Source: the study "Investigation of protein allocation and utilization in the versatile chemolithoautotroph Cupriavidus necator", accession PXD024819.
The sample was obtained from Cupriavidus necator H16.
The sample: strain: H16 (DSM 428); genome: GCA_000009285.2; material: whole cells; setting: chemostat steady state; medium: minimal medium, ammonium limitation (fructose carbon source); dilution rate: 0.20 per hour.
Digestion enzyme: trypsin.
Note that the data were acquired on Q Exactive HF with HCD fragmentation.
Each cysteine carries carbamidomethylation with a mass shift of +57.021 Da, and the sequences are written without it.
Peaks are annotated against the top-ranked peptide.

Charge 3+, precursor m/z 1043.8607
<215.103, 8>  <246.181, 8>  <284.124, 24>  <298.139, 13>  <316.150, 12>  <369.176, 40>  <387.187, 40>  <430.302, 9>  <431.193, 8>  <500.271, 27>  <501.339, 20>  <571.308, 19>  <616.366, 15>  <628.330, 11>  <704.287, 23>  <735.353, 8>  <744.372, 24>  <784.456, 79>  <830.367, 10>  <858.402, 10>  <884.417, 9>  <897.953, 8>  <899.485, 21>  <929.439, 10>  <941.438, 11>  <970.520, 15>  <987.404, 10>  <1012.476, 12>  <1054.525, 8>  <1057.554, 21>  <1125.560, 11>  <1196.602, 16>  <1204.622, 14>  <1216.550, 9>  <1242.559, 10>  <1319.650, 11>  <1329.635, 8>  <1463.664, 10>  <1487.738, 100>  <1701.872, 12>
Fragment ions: 215.103 b2; 246.181 y2; 284.124 internal PAD; 298.139 b3-H2O; 316.150 b3; 369.176 b4-H2O; 387.187 b4; 430.302 y4; 431.193 internal EGML; 500.271 b5; 501.339 y5; 571.308 b6; 616.366 y6; 628.330 b7; 744.372 y15^2; 784.456 y8; 899.485 y9; 970.520 y10; 1057.554 y11; 1204.622 y12; 1216.550 b13; 1319.650 y13; 1329.635 b14; 1487.738 y15; 1701.872 y17
Suggested sequence: DVTAIAGPSSEGMLVTLPADFSADPAN[Deamidated]AALVK, probability 0.99
Modifications: deamidation on N27; Elemental formula: C137H221N33O48S; Mass error: +0.5 ppm; Share of listed intensity explained: 78%; From protein: ABC-type transporter, periplasmic component: HAAT family (livK1, Q0K8G3); Protein's organism: Cupriavidus necator; Observed mass: 3128.560 Da